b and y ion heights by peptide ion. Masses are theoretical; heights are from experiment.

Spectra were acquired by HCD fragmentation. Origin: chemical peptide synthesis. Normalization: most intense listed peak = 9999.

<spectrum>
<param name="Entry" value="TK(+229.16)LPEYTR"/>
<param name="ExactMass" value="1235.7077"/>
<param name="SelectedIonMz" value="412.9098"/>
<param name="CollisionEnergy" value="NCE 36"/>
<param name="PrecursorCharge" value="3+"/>
<mz_values>175.119 276.167 333.166 439.230 459.313 568.273 572.397 665.325 778.409</mz_values>
<intensity_values>2900 400 1500 3100 9999 3200 900 6000 300</intensity_values>
<annotation>"y1" "y2" "y5^2" "y3" "b2" "y4" "b3" "y5" "y6"</annotation>
</spectrum>

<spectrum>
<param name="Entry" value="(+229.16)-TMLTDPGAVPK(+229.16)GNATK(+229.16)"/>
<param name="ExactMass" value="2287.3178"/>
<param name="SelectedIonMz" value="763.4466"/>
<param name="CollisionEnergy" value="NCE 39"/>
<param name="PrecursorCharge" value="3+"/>
<mz_values>331.218 376.276 462.258 477.323 538.845 548.361 575.342 587.371 636.906 662.403 672.424 676.390 700.935 719.425 749.461 785.457 791.417 806.975 857.499 870.990 914.041 945.491 1076.683 1115.597 1173.736 1497.915</mz_values>
<intensity_values>3100 1700 3401 1100 300 1000 2500 9999 1100 500 400 1500 200 2199 6098 300 9301 200 300 100 100 900 200 700 2099 100</intensity_values>
<annotation>"b1" "y1" "b2" "y2" "y6^2" "y3" "b3" "y7^2" "y8^2" "y4" "y9^2" "b4" "y10^2" "y5" "y11^2" "b11^2" "b5" "y12^2" "y13^2" "b13^2" "y14^2" "b7" "y6" "b9" "y7" "y11"</annotation>
</spectrum>

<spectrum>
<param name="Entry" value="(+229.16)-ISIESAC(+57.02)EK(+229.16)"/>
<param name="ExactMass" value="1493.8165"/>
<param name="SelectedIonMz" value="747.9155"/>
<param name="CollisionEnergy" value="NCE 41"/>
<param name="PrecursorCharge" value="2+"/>
<mz_values>343.254 376.276 430.286 505.318 543.370 665.349 672.413 736.386 759.445 823.418 830.482 952.461 990.513 1065.545 1119.555 1152.577</mz_values>
<intensity_values>7597 6098 9999 2400 3000 3501 5200 2099 3200 3200 1300 1899 800 700 600 1999</intensity_values>
<annotation>"b1" "y1" "b2" "y2" "b3" "y3" "b4" "y4" "b5" "y5" "b6" "y6" "b7" "y7" "b8" "y8"</annotation>
</spectrum>